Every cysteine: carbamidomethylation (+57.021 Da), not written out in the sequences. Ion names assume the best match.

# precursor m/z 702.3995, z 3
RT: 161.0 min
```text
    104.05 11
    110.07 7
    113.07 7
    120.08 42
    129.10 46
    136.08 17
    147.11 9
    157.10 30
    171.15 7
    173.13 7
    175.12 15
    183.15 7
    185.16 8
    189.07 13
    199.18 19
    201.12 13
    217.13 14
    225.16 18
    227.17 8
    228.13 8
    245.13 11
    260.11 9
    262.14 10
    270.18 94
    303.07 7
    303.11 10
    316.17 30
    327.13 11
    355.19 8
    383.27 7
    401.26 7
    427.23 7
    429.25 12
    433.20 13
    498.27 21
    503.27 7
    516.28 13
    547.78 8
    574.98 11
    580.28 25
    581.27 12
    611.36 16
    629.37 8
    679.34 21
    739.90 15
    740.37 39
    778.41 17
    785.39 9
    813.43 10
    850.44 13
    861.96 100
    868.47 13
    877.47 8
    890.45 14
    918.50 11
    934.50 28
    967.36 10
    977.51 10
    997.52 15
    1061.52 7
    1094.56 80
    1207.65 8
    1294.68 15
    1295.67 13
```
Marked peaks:
  740.37 y7
  868.47 y8 +K
  1094.56 y10 +PE
  547.78 y10(2+)
  1207.65 y11 +L
  1294.68 y12 +S
  739.90 y14(2+) +AL
  813.43 y15(2+) +F
  861.96 y16(2+) +P
  918.50 y17(2+) +I
  157.10 b2 +GV
  270.18 b3 +L
  383.27 b4 +I
  129.10 a2
  173.13 LS-CO internal
  199.18 LI-CO internal
  201.12 LS internal
  217.13 PF-CO internal
  227.17 LI internal
  245.13 PF internal
  316.17 PFA internal
  429.25 IPFA internal
  516.28 PFALS internal
  629.37 PFALSL internal
  120.08 imm(F)
Interpretation: GVLIPFALSLPEKPPRGEQG, near certain, 99%
Mods: none; Elemental formula: C97H157N25O27; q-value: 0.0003; Protein: Kelch repeat and BTB domain-containing protein 11 (KBTBD11, O94819); Location: 602-621; Organism: Homo sapiens; Residues the ladder does not order: G1-V2, A7-L8, P11-E12, P14-G20

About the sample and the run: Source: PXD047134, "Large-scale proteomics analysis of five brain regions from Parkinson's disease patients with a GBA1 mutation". The sample derives from Homo sapiens. The digest was prepared with trypsin. Fragment spectra were generated by HCD and measured on Q Exactive HF.